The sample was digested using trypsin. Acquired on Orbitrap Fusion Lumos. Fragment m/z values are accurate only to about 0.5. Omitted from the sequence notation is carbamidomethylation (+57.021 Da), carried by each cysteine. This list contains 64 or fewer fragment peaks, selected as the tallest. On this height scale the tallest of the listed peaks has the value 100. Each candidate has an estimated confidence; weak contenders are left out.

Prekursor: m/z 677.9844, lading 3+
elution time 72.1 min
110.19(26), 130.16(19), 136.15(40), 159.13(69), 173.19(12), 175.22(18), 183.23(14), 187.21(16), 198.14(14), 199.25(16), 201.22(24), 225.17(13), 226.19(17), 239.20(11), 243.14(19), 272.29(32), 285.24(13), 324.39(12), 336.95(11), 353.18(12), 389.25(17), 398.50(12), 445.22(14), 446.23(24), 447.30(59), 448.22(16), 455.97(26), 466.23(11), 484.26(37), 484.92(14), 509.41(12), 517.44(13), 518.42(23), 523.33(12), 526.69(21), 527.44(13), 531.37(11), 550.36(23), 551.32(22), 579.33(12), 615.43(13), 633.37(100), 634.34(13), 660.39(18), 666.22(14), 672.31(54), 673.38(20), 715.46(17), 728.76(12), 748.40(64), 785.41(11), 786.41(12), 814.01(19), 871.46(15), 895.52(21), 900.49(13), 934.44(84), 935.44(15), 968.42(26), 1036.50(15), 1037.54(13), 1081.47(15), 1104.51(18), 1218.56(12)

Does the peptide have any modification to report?
None.

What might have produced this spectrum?
1. QNYGLTHNGIWDWGQSR [confident]

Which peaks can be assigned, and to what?
110.19 [Imm-H] | 136.15 [Imm-Y] | 159.13 [Imm-W] | 175.22 [y1] | 225.17 [b2-H2O] | 243.14 [b2] | 445.22 [b4-H2O] | 446.23 [b4-NH3] | 447.30 [y4] | 448.22 [y4 isotope] | 455.97 [b8-H2O(2+)] | 484.26 [b9-H2O(2+)] | 633.37 [y5] | 634.34 [y5 isotope] | 672.31 [precursor-H2O(3+)] | 728.76 [y12(2+)] | 748.40 [y6] | 785.41 [y13(2+)] | 786.41 [a7] | 814.01 [y14(2+)] | 895.52 [y15(2+)] | 934.44 [y7] | 935.44 [y7 isotope] | 1104.51 [y9] | 1218.56 [y10]

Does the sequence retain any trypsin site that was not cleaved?
None.